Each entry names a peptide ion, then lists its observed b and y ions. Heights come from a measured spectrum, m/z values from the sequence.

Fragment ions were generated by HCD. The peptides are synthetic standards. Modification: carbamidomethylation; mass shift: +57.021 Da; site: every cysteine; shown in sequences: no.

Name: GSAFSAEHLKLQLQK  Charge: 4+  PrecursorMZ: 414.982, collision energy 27
145.06	110	b2
147.11	50	y1
275.17	20	y2
336.55	20	y8^3+
379.25	20	y6^2+
388.26	30	y3
403.24	20	y10^3+
432.25	200	y11^3+
435.79	20	y7^2+
481.28	300	y12^3+
504.32	100	y8^2+
504.96	30	y13^3+
516.31	80	y4
568.84	80	y9^2+
604.36	230	y10^2+
629.40	50	y5
647.88	999	y11^2+
721.41	120	y12^2+
757.49	60	y6
870.58	40	y7

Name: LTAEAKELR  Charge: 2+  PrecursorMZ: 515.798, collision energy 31
175.12	100	y1
215.14	240	b2
286.18	20	b3
288.20	300	y2
308.69	80	y5^2+
373.21	90	y6^2+
408.73	709	y7^2+
415.22	60	b4
417.25	120	y3
459.26	999	y8^2+
486.26	30	b5
545.34	200	y4
614.35	20	b6
616.38	410	y5
743.39	90	b7
745.42	300	y6
816.46	699	y7
856.48	20	b8
917.51	180	y8

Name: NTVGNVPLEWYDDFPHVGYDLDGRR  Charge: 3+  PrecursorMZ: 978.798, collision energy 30
175.12	195	y1
216.10	268	b2
315.17	122	b3
388.24	244	y3
476.24	49	y8^2+
585.30	122	b6
616.35	97	y5
642.83	97	y11^2+
716.36	219	y12^2+
773.87	171	y13^2+
831.39	49	y14^2+
912.92	49	y15^2+
1005.96	171	y16^2+
1070.48	97	y17^2+
1175.55	999	y19^2+
1225.08	49	y20^2+
1282.10	49	y21^2+
1310.61	439	y22^2+
1360.15	97	y23^2+
1431.71	49	y12

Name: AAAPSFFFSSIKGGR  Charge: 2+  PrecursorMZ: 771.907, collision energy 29
143.08	160	b2
175.12	40	y1
214.12	90	b3
289.16	100	y3
417.26	70	y4
426.24	10	y8^2+
530.34	30	y5
545.27	10	b6
573.31	110	y10^2+
616.82	60	y11^2+
617.37	80	y6
656.34	50	b13^2+
665.35	999	y12^2+
692.34	50	b7
700.87	290	y13^2+
704.40	210	y7
851.47	310	y8
998.54	290	y9
1145.61	120	y10
1232.64	130	y11
1329.69	170	y12

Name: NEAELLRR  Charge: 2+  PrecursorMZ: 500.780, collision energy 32
175.12	999	y1
244.09	400	b2
279.20	200	y4^2+
315.13	143	b3
331.22	29	y2
379.24	599	y6^2+
443.76	143	y7^2+
444.17	86	b4
444.30	57	y3
557.39	114	y4
686.43	114	y5
757.47	171	y6
826.44	257	b7
886.51	29	y7

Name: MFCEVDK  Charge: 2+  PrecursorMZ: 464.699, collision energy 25
147.11	50	y1
262.14	70	y2
279.12	160	b2
325.64	20	y5^2+
361.21	60	y3
399.18	130	y6^2+
439.15	30	b3
490.25	90	y4
650.28	999	y5
797.35	879	y6

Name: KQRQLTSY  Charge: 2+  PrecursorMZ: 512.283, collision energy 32
182.08	999	y1
269.11	612	y2
327.71	87	b5^2+
378.23	487	b6^2+
421.75	437	b7^2+
541.32	175	b4
654.40	300	b5
755.45	225	b6
767.40	337	y6
842.48	125	b7
895.46	662	y7

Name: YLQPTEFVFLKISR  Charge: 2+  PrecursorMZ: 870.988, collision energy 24
175.12	20	y1
262.15	40	y2
277.15	240	b2
375.24	70	y3
405.21	440	b3
503.33	50	y4
616.41	30	y5
668.88	779	y11^2+
732.36	40	b6
732.91	470	y12^2+
763.48	90	y6
789.46	70	y13^2+
879.42	20	b7
978.49	30	b8
1009.62	120	y8
1125.56	20	b9
1138.66	40	y9
1239.71	50	y10
1336.76	999	y11
1464.82	50	y12
1479.82	20	b12

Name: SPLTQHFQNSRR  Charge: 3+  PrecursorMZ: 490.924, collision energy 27
175.12	63	y1
185.09	177	b2
298.18	63	b3
399.22	25	b4
404.21	51	y6^2+
470.24	25	b8^2+
472.74	177	y7^2+
536.77	215	y8^2+
570.78	13	b10^2+
587.30	999	y9^2+
643.84	911	y10^2+
648.83	76	b11^2+
692.37	126	y11^2+

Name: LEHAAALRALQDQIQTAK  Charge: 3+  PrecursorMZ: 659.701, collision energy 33
147.11	259	y1
218.15	221	y2
243.13	117	b2
319.20	246	y3
380.19	480	b3
447.26	117	y4
451.23	117	b4
467.27	39	b9^2+
522.27	65	b5
523.81	26	b10^2+
560.34	52	y5
587.84	52	b11^2+
593.30	52	b6
636.36	65	y11^2+
645.35	156	b12^2+
688.40	104	y6
692.90	65	y12^2+
709.38	350	b13^2+
728.42	195	y13^2+
763.94	713	y14^2+
765.92	52	b14^2+
799.45	999	y15^2+
803.43	65	y7
829.95	26	b15^2+
867.98	324	y16^2+
931.48	65	y8
932.51	91	y17^2+
933.53	39	b9
1046.61	26	b10
1115.61	26	y10
1289.70	52	b12
1417.75	39	b13